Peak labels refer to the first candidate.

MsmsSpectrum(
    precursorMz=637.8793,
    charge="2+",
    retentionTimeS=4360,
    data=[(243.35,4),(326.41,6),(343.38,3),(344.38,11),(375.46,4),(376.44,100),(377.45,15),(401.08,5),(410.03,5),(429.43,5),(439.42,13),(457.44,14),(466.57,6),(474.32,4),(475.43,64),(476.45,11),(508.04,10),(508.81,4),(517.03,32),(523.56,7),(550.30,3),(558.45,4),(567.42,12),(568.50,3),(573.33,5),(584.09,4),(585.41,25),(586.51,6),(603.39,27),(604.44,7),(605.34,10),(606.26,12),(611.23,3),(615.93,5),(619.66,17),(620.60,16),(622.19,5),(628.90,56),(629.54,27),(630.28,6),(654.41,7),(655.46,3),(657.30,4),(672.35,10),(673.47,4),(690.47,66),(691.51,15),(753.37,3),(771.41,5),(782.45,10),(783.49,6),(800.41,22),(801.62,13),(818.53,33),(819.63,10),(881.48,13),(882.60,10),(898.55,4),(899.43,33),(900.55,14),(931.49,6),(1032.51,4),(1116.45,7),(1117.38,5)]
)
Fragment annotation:
376.44 y1
475.43 y2
603.39 y3
690.47 y4
818.53 y5
410.03 y5^2
931.49 y6
466.57 y6^2
517.03 y7^2
243.35 b2
344.38 b3
672.35 b6
800.41 b7
899.43 b8
508.04 y7-H2O^2
326.41 b3-H2O
439.42 b4-H2O
567.42 b5-H2O
654.41 b6-H2O
782.45 b7-H2O
881.48 b8-H2O
457.44 b4 or y2-H2O
585.41 b5 or y3-H2O
628.90 parent-H2O^2
377.45 y1 iso1
476.45 y2 iso1
604.44 y3 iso1
691.51 y4 iso1
819.63 y5 iso1
900.55 b8 iso1
First choice: LETLQSQVK(+229.16), probability 0.99
Modified residues: a TMT 6/10/11-plex tag on K9; Chemical formula: C53[13C]4H100N13[15N]O18; Calculated monoisotopic mass: 1273.7445 Da; Mass error: -0.3 ppm; Cleavages seen: 7 of 8; Protein match: DnaJ homolog subfamily C member 10 (Dnajc10, Q9DC23); Position in protein: 779-787; Protein's organism: Mus musculus; Neutral mass: 1273.744 Da

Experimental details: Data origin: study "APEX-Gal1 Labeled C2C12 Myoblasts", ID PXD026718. Species of origin: Mus musculus. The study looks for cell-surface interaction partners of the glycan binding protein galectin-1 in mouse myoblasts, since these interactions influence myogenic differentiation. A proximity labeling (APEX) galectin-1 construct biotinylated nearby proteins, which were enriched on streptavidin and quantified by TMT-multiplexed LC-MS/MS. Experimental condition: strain: C2C12; material: myoblast cells; treatment: APEX-galectin-1 proximity labeling; extract: streptavidin enrichment of biotinylated proteins. The protease here was trypsin. The peptide ions were fragmented by CID; the mass spectrometer was Orbitrap Fusion. Fragment masses are of low resolution, good to about 0.5 m/z.